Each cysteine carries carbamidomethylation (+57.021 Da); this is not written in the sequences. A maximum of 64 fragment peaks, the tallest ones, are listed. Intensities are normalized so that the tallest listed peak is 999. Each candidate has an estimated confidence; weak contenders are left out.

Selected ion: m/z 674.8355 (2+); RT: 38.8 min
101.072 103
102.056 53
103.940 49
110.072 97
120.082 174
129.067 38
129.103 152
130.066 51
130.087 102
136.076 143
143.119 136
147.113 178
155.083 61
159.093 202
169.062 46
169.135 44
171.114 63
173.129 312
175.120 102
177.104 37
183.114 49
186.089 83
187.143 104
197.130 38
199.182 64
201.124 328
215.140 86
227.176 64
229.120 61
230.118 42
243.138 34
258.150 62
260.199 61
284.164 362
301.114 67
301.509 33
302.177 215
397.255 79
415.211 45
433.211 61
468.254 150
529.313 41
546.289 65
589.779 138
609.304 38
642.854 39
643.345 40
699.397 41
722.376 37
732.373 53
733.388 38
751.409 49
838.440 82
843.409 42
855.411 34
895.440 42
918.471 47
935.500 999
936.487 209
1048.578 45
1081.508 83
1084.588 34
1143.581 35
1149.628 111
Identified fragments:
102.056 immonium E
129.103 y(1)-H2O
130.087 y(1)-NH3
136.076 immonium Y
143.119 a(2)
147.113 y(1)
159.093 immonium W
171.114 b(2)
433.211 y(4)
546.289 y(5)
589.779 y(10)(2+)
732.373 y(6)
895.440 y(7)
1081.508 y(9)
Proposed peptide: GLPGEYWLGNDK, probability 95%
PTMs: none
Calculated monoisotopic mass: 1347.6459 Da
Matched intensity: 22%
Bonds covered: 7 of 11
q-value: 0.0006
Protein: Fibrinogen beta chain (FGB, P02675)
Position in protein: 317-328
Protein's organism: Homo sapiens
Cleavage: one end was not made by the enzyme

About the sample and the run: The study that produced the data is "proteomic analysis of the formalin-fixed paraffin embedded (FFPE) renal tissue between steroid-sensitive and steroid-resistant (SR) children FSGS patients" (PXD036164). Source species: Homo sapiens. Sample conditions: material: kidney biopsy, formalin-fixed paraffin-embedded; clinical group: focal segmental glomerulosclerosis (children). Protease for the digest: trypsin. Acquisition: HCD on Q Exactive HF.